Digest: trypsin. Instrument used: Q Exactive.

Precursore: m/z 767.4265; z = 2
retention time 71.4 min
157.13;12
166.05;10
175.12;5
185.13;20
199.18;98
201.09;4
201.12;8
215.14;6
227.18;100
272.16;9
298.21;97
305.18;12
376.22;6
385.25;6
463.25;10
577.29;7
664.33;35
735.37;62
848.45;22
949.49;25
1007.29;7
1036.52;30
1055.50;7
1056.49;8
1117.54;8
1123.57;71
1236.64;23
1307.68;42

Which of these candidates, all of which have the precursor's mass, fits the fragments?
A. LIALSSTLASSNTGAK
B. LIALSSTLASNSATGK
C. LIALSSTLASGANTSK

Chosen: B (LIALSSTLASNSATGK). Matched ions (b and y): 12 for A, 14 for B and 11 for C.

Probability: 99%
Interpreted peaks: y3 = 305.18, y4 = 376.22, y5 = 463.25, y6 = 577.29, y7 = 664.33, y8 = 735.37, y9 = 848.45, y10 = 949.49, y11 = 1036.52, y12 = 1123.57, y13 = 1236.64, y14 = 1307.68, b2 = 227.18, b3 = 298.21, a2 = 199.18, IA-CO internal = 157.13, IA internal = 185.13, LS internal = 201.12, TL internal = 215.14, ALS internal = 272.16, IALS internal = 385.25